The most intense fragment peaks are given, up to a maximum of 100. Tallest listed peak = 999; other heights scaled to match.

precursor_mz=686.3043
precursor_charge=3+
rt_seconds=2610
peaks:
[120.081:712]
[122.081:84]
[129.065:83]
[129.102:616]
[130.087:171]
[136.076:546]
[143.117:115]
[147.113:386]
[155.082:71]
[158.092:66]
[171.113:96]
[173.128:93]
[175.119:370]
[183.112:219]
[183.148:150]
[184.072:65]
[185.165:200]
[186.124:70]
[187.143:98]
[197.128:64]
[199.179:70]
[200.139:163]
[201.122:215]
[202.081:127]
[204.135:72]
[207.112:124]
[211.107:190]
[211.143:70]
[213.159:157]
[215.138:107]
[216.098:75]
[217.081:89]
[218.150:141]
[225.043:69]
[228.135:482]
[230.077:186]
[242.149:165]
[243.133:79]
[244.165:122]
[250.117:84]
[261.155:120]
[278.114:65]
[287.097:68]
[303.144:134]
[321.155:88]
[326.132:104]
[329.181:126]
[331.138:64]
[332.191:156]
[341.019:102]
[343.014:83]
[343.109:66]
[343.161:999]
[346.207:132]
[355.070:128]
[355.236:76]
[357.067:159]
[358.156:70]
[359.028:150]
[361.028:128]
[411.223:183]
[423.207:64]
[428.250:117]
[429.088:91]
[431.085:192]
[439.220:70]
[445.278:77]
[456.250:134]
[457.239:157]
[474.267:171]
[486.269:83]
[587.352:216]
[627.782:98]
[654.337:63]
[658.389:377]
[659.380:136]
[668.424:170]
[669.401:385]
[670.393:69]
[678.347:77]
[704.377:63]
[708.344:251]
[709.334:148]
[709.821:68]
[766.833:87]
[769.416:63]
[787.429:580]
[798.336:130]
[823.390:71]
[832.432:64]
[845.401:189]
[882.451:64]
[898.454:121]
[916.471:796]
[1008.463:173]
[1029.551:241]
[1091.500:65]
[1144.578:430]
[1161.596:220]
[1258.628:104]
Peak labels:
  175.12 y1
  708.34 y7
  845.40 y8
  423.21 y8(2+)
  1008.46 y9
  798.34 y13(2+)
  202.08 b3
  158.09 y1-17
  1091.50 y10-64
  184.07 b3-18
  331.14 b4-18
  120.08 F immonium
  136.08 Y immonium
Plausible peptides:
#1 GGSFINYYM(ox)YHGGTNFGR [good]
PTMs: oxidation on M9
Elemental formula: C93H125N25O27S
Theoretical neutral mass: 2055.8897 Da
Precursor mass error: +0.6 ppm
Bond coverage: 6 of 17
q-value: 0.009
Measured neutral mass: 2055.891 Da
Order not shown by the fragments: G1-S3, F4-I5, N6-M9, G12-G17
Another precursor seems to contribute: LNDLEEALQQAK (2+, m/z 686.36): y1 147.11, y2 218.15, b2 228.14, b3 343.16, y3 346.21, y4 474.27, y5 587.35, y6 658.39, y7 787.43, b8 898.45, y8 916.47, y9 1029.55, y10 1144.58, y11 1258.63

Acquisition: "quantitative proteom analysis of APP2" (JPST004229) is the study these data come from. The biological source of the sample is Arabidopsis thaliana. The study examines how Rubisco large subunit (RbcL) in Arabidopsis is processed at its N-terminus by chloroplast aminopeptidases (MetAP1C, AMPP2) and the acetyltransferase GNAT7. It asks how disrupting this pathway affects Rubisco assembly, stimulation and stability. This dataset is a quantitative proteome analysis related to AMPP2. Digested with trypsin. Peptides were fragmented with HCD and the spectra were recorded on Orbitrap Exploris 480.